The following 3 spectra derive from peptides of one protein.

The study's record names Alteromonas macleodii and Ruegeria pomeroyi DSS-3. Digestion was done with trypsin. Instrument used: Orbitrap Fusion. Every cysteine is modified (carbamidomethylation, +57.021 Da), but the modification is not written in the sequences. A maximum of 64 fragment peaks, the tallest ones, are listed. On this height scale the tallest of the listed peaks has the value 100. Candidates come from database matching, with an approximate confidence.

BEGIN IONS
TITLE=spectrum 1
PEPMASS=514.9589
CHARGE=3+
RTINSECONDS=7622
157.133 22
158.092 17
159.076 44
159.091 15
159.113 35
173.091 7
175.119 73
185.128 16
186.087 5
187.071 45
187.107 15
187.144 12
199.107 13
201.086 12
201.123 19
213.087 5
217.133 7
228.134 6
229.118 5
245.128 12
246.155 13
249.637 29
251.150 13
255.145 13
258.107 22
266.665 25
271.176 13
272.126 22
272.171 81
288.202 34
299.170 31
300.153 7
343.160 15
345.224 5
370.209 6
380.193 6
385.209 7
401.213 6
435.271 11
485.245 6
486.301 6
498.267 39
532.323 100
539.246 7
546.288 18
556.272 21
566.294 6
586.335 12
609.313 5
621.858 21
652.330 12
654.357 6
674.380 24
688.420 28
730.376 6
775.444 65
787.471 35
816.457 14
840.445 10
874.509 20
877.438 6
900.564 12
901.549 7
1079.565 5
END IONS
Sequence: DAALNALVSGVPFIR
P(correct): 99%
Other candidates: none
Peak identities: 157.133 is int. AL-CO, 158.092 is y1-NH3, 159.076 is a2, 159.113 is int. VS-CO, 175.119 is y1, 185.128 is int. AL, 186.087 is int. NA, 187.071 is b2, 187.107 is int. VS, 217.133 is int. PF-CO, 228.134 is int. LN, 245.128 is int. PF, 258.107 is b3, 266.665 is y4²⁺, 271.176 is y2-NH3, 288.202 is y2, 299.170 is int. ALN, 370.209 is int. AALN, 435.271 is y3, 532.323 is y4, 539.246 is b6-NH3, 556.272 is b6, 652.330 is b7-NH3, 688.420 is y6, 775.444 is y7, 874.509 is y8

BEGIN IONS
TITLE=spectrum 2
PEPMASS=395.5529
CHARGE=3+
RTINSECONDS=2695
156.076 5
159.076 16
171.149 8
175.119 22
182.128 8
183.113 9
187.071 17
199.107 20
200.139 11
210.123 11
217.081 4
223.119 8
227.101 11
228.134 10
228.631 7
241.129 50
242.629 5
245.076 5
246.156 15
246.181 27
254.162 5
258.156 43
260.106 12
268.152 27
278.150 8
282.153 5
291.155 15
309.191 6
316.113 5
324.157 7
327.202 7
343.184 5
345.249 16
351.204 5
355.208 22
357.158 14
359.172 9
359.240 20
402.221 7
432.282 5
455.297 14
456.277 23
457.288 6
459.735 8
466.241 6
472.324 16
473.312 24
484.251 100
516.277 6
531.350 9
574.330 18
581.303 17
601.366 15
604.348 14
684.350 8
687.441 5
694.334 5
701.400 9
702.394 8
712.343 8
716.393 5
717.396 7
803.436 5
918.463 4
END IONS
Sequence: TRPEPMQVVK
P(correct): 99%
Other candidates: none
Peak identities: 199.107 is int. PE-CO, 200.139 is int. QV-CO, 227.101 is int. PE, 228.134 is int. QV, 241.129 is b2-NH3, 242.629 is b4²⁺, 246.181 is y2, 254.162 is int. RP, 258.156 is b2, 260.106 is int. MQ, 282.153 is b5-H2O²⁺, 291.155 is b5²⁺, 324.157 is int. PEP, 327.202 is int. QVV, 345.249 is y3, 351.204 is y6²⁺, 355.208 is b3, 357.158 is int. PMQ, 359.172 is int. MQV, 455.297 is y4-H2O, 456.277 is y4-NH3, 466.241 is b4-H2O, 473.312 is y4, 484.251 is b4, 581.303 is b5, 604.348 is y5, 684.350 is a6, 694.334 is b6-H2O, 701.400 is y6, 712.343 is b6
Likely co-fragmented peptide: ADELIAR (2+, m/z 394.22): 175.119 is y1, 187.071 is b2, 246.156 is y2, 316.113 is b3, 359.240 is y3, 472.324 is y4, 601.366 is y5, 716.393 is y6

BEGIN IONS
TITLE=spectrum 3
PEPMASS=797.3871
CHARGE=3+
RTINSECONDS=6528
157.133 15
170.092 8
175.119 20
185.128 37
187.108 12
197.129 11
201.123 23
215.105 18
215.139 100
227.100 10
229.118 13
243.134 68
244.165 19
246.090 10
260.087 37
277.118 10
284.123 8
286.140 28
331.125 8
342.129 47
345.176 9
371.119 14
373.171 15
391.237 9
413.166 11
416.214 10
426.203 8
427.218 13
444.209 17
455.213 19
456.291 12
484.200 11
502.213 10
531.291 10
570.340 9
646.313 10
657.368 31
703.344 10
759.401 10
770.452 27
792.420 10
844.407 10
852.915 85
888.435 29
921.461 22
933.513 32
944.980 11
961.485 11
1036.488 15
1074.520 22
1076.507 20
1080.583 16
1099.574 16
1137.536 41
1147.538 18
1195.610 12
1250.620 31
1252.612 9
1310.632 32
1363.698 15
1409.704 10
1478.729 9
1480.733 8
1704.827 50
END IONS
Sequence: IESGDLAPEDILTDENMRFPK
P(correct): 99%
Other candidates: none
Peak identities: 201.123 is int. DL-CO, 215.139 is a2, 229.118 is int. DL, 243.134 is b2, 244.165 is y2, 246.090 is int. NM, 260.087 is int. SGD, 286.140 is int. GDL, 342.129 is int. PED, 373.171 is int. SGDL, 391.237 is y3, 413.166 is int. APED, 455.213 is int. PEDI, 484.200 is b5-H2O, 502.213 is b5, 792.420 is y6, 844.407 is y14-NH3²⁺, 852.915 is y14²⁺, 888.435 is y15²⁺, 921.461 is y7, 944.980 is y16²⁺, 1036.488 is y8, 1074.520 is y19²⁺, 1137.536 is y9, 1250.620 is y10, 1363.698 is y11, 1478.729 is y12, 1704.827 is y14
Likely co-fragmented peptide: IAVDDFYLSNPIAR (2+, m/z 797.42): 175.119 is y1, 185.128 is b2, 456.291 is y4, 657.368 is y6, 770.452 is y7, 933.513 is y8, 1080.583 is y9, 1195.610 is y10, 1310.632 is y11, 1409.704 is y12, 1480.733 is y13

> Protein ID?
Thioesterase family protein (SPO2910, Q5LPD8, Ruegeria pomeroyi).

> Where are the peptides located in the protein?
TRPEPMQVVK (4-13), DAALNALVSGVPFIR (17-31), IESGDLAPEDILTDENMRFPK (89-109).

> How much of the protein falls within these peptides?
27% of the protein: 46 of 172 residues.